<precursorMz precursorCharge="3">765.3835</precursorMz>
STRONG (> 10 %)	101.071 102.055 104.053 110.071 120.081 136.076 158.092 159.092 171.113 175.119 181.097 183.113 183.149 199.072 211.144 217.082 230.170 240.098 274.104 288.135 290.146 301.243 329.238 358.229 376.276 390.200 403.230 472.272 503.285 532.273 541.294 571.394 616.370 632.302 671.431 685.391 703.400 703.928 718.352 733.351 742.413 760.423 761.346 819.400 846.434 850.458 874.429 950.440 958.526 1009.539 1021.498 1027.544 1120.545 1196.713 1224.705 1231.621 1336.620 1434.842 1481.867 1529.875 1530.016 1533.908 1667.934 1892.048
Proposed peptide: (tmt)-C(cam)LLSGPTSEGLMTWELDR
Confidence: almost certain, 99%
Chemical formula: C96[13C]4H161N24[15N]O32S2
Monoisotopic mass: 2293.1285 Da
Error: +0.1 ppm
Share of listed intensity explained: 54%
Backbone bonds with an ion: 15 of 17
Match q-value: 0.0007
Source protein: GPI-anchor transamidase component PIGS (PIGS, Q96S52)
Protein positions: 408-425
Neutral mass: 2293.129 Da
Residues whose order the peaks leave open: P6-T7, S8-E9
Peak identities: 175.119 y1, 290.146 y2, 403.230 y3, 532.273 y4, 718.352 y5, 819.400 y6, 950.440 y7, 1120.545 y9, 1336.620 y11, 390.200 b1, 503.285 b2, 616.370 b3, 703.400 b4, 760.423 b5, 958.526 b7, 1231.621 b10, 158.092 y1-NH3, 685.391 b4-H2O, 742.413 b5-H2O, 1027.544 b8-H2O, 171.113 int. GL, 199.072 int. SE-H2O, 217.082 int. SE, 274.104 int. SEG, 288.135 int. TW, 102.055 immonium E, 104.053 immonium M, 159.092 immonium W, 230.170 cleaved tag

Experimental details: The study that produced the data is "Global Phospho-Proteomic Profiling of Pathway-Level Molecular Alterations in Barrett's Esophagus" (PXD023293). Biological source: Homo sapiens. Sample details: material: esophageal biopsy; multiplexed: Barrett's esophagus, paired adjacent normal and non-Barrett's control biopsies. Digestion enzyme: trypsin. Measurements were performed with Q Exactive HF-X as the instrument. Fragment m/z values are singly charged equivalents where a charge could be assigned, and as recorded otherwise.